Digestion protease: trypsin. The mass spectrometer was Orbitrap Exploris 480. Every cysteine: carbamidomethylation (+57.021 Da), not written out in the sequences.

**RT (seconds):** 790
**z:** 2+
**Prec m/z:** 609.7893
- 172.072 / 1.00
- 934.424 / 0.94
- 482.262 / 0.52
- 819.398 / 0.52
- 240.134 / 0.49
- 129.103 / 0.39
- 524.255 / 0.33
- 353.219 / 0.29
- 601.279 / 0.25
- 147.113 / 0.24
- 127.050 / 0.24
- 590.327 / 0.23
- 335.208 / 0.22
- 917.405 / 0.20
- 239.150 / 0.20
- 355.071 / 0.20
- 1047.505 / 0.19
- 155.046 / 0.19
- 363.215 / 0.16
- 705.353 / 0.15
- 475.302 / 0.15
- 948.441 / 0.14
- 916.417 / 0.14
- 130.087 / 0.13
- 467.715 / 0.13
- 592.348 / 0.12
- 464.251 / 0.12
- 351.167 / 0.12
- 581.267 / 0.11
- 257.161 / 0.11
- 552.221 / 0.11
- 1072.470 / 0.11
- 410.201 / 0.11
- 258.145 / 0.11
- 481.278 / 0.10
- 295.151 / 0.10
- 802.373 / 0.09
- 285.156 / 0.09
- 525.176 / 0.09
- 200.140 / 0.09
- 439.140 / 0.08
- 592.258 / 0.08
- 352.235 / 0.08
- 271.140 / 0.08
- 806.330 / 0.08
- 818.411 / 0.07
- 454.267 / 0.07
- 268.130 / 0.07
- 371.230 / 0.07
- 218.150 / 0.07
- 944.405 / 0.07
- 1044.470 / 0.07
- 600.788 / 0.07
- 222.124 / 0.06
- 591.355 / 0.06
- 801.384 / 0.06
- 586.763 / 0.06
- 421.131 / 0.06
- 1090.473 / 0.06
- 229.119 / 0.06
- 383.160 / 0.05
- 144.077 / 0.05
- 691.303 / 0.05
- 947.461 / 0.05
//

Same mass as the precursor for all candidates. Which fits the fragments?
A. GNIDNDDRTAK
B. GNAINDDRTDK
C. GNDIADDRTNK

The answer is GNIDNDDRTAK, option A.

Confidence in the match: 99%
Peak identities:
129.103	y1-H2O
130.087	y1-NH3
144.077	a2
147.113	y1
155.046	b2-NH3
172.072	b2
200.140	y2-H2O
218.150	y2
229.119	internal-ID
257.161	a3
268.130	b3-NH3
285.156	b3
383.160	b4-NH3
410.201	y7++
467.715	y8++
475.302	y4
524.255	y9++
590.327	y5
600.788	precursor-H2O++
601.279	precursor-NH3++
705.353	y6
801.384	y7-H2O
802.373	y7-NH3
819.398	y7
916.417	y8-H2O
917.405	y8-NH3
934.424	y8
1044.470	a10
1047.505	y9
1072.470	b10